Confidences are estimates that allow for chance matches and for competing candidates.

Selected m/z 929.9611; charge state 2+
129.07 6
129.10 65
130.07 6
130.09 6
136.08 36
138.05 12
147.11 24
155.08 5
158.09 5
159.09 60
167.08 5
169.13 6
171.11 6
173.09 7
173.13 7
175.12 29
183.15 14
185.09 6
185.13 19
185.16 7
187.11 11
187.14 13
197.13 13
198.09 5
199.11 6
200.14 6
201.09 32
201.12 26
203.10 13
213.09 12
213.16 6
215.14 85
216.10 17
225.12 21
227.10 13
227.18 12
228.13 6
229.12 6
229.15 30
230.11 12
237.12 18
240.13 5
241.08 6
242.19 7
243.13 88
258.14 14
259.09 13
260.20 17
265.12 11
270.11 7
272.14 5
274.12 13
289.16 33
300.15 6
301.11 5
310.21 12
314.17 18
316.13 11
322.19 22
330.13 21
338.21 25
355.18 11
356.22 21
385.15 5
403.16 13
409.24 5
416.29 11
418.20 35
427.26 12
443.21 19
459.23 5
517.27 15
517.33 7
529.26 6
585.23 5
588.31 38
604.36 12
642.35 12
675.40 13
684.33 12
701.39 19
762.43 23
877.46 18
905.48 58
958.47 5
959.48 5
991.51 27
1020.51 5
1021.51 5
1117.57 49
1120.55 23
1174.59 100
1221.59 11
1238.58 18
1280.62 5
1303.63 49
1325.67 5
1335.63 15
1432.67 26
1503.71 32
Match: EIIAEEGPDGFIAVENR [0.99]
Mods: none
Formula: C81H127N21O29
Precursor error: -1.7 ppm
Intensity explained: 55%
Backbone bonds with an ion: 14 of 16
Measured neutral mass: 1857.908 Da
Stretches of unproven order: E1-I2, G10-F11
Fragment ions: 155.08 [int GP], 158.09 [y1-17], 171.11 [int AV], 173.09 [int AE-28], 175.12 [y1], 185.09 [int PD-28], 185.13 [int IA], 201.09 [int AE], 201.12 [int VE-28], 213.09 [int PD], 215.14 [a2], 225.12 [b2-18], 227.18 [int II], 229.12 [int VE], 241.08 [int EE-18], 243.13 [b2], 259.09 [int EE], 270.11 [int GPD], 272.14 [y2-17], 289.16 [y2], 300.15 [int AVE], 314.17 [int IAE], 330.13 [int AEE], 338.21 [b3-18], 356.22 [b3], 409.24 [b4-18], 418.20 [y3], 427.26 [b4], 443.21 [int IAEE], 517.27 [y4], 588.31 [y5], 701.39 [y6], 905.48 [y8], 1020.51 [y9], 1021.51 [y9 13C], 1117.57 [y10], 1174.59 [y11], 1303.63 [y12], 1432.67 [y13], 1503.71 [y14]

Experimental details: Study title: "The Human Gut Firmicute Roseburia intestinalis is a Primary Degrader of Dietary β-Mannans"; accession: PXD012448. Origin (species): Roseburia intestinalis L1-82. The sample: strain: L1-82; genome: PRJNA30005; medium: YCFA with 0.5% acetylated galactoglucomannan; time: mid-exponential phase. The protease here was trypsin. Instrument: Q Exactive, HCD.